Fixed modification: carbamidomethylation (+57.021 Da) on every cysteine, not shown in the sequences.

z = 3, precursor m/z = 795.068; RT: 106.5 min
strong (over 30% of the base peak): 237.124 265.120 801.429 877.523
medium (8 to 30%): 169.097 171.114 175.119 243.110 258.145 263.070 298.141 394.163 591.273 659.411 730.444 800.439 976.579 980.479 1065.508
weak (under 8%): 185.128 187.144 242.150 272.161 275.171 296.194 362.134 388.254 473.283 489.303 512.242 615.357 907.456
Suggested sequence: TYEPAEVDM[Oxidation]INQVFAGLTLQK [very likely]
Mods: oxidation on M9 | Molecular formula: C106H167N25O35S | Calculated monoisotopic mass: 2382.1777 Da | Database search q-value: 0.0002
Peaks accounted for: internal PA 169.097 | internal GL 171.114 | a(2) 237.124 | internal LQ 242.150 | internal NQ 243.110 | y(2)-NH3 258.145 | internal DM[Oxidation] 263.070 | b(2) 265.120 | internal GLT 272.161 | y(2) 275.171 | internal EPA 298.141 | y(3) 388.254 | b(3) 394.163 | y(4) 489.303 | y(6) 659.411 | y(7) 730.444 | y(8) 877.523 | y(9) 976.579

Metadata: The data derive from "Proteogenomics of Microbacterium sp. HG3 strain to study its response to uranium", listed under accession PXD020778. The sample was taken from Microbacterium sp. Sample details: strain: HG3. The peptides come from proteins digested with trypsin. Instrument | Q Exactive HF.